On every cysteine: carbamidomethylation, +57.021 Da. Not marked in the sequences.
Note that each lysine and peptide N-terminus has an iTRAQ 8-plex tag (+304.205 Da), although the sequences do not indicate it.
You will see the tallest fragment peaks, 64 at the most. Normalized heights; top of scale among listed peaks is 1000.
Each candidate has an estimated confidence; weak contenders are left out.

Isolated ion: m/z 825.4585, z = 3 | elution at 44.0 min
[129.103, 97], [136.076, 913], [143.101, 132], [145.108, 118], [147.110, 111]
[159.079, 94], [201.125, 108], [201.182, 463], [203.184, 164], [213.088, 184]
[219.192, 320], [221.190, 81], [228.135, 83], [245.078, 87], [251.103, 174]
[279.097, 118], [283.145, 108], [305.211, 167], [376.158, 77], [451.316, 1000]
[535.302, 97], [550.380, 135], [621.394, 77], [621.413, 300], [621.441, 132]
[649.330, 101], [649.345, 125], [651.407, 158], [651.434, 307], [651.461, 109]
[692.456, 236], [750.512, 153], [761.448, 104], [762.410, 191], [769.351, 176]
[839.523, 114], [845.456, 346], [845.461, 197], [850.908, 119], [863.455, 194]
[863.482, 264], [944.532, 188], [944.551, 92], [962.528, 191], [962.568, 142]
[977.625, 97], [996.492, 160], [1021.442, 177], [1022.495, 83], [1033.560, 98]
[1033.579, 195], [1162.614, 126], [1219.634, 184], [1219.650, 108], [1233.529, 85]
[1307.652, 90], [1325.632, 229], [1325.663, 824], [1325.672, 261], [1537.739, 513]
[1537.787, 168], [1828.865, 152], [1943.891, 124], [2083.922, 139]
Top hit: TENLTVAEGVESTFAGLK 99%
Calculated mass: 2473.3525 Da
Matched intensity: 26%
Bond coverage: 11 of 17
Precursor neutral mass: 2473.354 Da
Fragment ions: [(305.211, "intact tag"), (451.316, "y1"), (535.302, "b2"), (621.413, "y3"), (649.345, "b3"), (692.456, "y4"), (839.523, "y5"), (845.461, "b5-H2O"), (863.482, "b5"), (944.532, "b6-H2O"), (962.528, "b6"), (1033.579, "b7"), (1162.614, "b8"), (1219.650, "b9")]

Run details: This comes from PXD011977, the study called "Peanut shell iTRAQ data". The biological source of the sample is Arachis hypogaea. The sample: run type: fraction series; material: shell; extract: high-pH reversed-phase peptide fraction; itraq channels: mixed treatment conditions. Enzyme used for proteolysis: trypsin. Instrument | TripleTOF 5600.